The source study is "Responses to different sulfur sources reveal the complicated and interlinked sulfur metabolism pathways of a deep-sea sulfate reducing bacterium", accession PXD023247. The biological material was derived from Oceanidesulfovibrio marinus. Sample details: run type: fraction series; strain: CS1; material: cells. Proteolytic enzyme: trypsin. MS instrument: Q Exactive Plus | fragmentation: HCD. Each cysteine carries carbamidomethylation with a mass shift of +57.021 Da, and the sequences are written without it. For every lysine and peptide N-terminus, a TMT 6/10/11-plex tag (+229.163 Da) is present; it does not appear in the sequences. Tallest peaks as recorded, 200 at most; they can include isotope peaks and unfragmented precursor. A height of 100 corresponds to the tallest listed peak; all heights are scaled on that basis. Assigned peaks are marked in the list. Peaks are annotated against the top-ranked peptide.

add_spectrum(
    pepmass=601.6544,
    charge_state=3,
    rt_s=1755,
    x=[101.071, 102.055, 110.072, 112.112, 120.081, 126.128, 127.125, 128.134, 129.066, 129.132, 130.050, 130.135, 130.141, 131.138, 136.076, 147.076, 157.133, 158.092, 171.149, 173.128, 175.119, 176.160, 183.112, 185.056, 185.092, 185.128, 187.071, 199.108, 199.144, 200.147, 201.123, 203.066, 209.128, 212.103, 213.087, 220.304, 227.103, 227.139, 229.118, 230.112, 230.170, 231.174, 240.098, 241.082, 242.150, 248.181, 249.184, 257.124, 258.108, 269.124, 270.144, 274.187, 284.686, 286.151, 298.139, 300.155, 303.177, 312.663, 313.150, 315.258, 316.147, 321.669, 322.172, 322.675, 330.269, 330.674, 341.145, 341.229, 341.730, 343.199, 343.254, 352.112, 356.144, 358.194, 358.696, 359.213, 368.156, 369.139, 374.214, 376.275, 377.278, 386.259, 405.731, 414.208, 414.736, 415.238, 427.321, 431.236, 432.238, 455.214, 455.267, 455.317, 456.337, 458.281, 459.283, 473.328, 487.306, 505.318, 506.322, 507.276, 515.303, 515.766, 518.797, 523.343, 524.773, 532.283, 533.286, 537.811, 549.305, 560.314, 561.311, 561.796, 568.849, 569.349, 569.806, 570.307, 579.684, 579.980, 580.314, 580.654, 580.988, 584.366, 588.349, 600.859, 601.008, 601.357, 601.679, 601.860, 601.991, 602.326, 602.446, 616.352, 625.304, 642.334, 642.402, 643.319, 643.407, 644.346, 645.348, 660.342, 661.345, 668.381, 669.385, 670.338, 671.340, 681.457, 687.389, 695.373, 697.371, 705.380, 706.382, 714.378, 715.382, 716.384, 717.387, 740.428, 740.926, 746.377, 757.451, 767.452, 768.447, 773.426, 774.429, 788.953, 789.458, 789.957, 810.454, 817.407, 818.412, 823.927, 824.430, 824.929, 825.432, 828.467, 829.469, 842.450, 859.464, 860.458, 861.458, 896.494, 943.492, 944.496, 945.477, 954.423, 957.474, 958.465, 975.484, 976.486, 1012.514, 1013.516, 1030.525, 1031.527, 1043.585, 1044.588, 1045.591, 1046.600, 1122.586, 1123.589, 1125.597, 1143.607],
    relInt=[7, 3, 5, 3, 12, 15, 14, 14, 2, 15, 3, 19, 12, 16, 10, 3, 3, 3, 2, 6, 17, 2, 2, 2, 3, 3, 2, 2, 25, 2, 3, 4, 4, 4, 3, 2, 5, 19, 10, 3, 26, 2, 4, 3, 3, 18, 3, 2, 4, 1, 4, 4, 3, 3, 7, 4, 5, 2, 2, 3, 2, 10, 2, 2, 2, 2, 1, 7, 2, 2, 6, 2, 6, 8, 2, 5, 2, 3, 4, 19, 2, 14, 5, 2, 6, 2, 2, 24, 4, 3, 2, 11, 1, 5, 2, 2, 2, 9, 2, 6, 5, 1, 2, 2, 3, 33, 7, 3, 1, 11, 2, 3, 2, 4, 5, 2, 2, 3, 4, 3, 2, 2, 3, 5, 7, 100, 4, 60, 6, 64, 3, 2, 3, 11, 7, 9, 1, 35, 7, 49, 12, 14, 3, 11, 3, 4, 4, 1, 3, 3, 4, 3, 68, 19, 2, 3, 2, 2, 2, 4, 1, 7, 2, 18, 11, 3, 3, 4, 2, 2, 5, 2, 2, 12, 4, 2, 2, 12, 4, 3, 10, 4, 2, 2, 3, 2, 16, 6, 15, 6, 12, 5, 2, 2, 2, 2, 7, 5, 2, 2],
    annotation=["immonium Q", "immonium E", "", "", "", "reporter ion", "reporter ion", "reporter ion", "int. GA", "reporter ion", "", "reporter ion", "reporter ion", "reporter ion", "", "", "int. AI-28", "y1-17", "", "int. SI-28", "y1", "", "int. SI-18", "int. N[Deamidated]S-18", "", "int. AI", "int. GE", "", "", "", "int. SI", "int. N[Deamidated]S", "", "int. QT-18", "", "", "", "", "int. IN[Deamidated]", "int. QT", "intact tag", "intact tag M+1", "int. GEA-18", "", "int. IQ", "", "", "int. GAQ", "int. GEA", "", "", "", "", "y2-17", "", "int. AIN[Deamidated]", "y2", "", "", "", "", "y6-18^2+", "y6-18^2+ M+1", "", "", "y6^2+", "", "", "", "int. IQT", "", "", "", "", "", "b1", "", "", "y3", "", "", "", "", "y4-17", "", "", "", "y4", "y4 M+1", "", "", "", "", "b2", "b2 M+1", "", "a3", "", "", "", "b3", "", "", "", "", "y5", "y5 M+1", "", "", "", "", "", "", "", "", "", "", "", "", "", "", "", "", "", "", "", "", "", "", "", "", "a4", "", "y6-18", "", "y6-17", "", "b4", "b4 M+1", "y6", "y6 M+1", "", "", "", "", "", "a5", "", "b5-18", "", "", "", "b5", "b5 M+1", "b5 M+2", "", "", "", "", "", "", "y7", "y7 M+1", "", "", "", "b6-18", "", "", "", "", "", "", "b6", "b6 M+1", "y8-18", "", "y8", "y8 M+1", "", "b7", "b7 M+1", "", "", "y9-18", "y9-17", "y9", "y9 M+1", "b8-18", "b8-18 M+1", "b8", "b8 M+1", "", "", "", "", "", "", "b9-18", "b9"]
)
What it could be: {"EVGEAIN[Deamidated]SIQTGAQR": 0.99}
Formula: C72[13C]4H128N21[15N]O28; Theoretical neutral mass: 1801.9373 Da